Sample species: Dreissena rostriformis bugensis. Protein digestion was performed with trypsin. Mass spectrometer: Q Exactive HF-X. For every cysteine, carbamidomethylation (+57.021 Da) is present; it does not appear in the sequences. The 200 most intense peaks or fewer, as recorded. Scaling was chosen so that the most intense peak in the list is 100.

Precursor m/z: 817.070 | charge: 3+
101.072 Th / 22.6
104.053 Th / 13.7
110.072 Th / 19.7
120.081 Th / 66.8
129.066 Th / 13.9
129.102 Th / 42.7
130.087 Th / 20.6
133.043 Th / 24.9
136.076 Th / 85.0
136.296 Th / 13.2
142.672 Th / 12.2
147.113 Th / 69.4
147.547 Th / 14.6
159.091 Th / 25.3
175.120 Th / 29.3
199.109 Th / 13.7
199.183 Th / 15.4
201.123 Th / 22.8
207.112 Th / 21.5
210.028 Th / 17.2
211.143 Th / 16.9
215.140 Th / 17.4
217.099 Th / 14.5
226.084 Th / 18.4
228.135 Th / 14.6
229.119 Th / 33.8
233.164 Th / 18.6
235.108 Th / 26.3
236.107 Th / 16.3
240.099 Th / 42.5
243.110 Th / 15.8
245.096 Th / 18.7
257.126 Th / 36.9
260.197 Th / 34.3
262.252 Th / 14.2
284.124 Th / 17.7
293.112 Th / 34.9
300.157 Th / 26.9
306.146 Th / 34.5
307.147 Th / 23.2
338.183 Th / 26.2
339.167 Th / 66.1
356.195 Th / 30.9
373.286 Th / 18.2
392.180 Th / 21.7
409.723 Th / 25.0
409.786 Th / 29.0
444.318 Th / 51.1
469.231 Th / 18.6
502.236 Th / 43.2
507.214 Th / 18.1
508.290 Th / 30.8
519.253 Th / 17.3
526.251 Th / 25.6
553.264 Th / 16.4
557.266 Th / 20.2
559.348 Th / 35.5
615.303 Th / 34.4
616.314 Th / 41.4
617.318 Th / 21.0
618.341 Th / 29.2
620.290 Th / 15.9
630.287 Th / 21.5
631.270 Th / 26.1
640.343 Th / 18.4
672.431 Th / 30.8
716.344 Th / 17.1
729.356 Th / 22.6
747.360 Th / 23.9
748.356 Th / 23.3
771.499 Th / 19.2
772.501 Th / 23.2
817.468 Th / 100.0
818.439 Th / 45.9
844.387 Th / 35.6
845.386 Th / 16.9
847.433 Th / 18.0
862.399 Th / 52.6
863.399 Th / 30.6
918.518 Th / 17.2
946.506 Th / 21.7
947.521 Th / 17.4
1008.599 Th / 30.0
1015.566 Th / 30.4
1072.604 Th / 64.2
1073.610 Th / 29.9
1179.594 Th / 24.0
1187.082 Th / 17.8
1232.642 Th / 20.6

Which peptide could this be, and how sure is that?
QQVYEVDLNQCGPM(+15.99)VLDALIK [90%]

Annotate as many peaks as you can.
101.072: a1+, 104.053: imm. M, 129.102: y1-H2O+, 130.087: y1-NH3+, 133.043: imm. C(cam), 136.076: imm. Y, 147.113: y1+, 201.123: internal EV-CO, 217.099: internal PM(+15.99)-CO, 228.135: internal QV, 229.119: internal EV, 240.099: b2-NH3+, 243.110: internal NQ, 245.096: internal PM(+15.99), 257.126: b2+, 260.197: y2+, 293.112: internal YE, 300.157: internal LDA, 338.183: b3-H2O+, 339.167: b3-NH3+, 356.195: b3+, 373.286: y3+, 392.180: internal VYE, 444.318: y4+, 502.236: b4-NH3+, 508.290: y9++, 519.253: b4+, 559.348: y5+, 630.287: b5-H2O+, 631.270: b5-NH3+, 672.431: y6+, 729.356: b6-H2O+, 747.360: b6+, 748.356: b6+ M+1, 771.499: y7+, 844.387: b7-H2O+, 845.386: b7-H2O+ M+1, 862.399: b7+, 863.399: b7+ M+1, 918.518: y8+, 1015.566: y9+, 1072.604: y10+, 1073.610: y10+ M+1, 1232.642: y11+

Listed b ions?
b2, b3, b4, b6 and b7.

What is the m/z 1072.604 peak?
The ion observed at m/z 1072.604 is y10+. It represents the last 10 residues (GPMVLDALIK), charge 1+.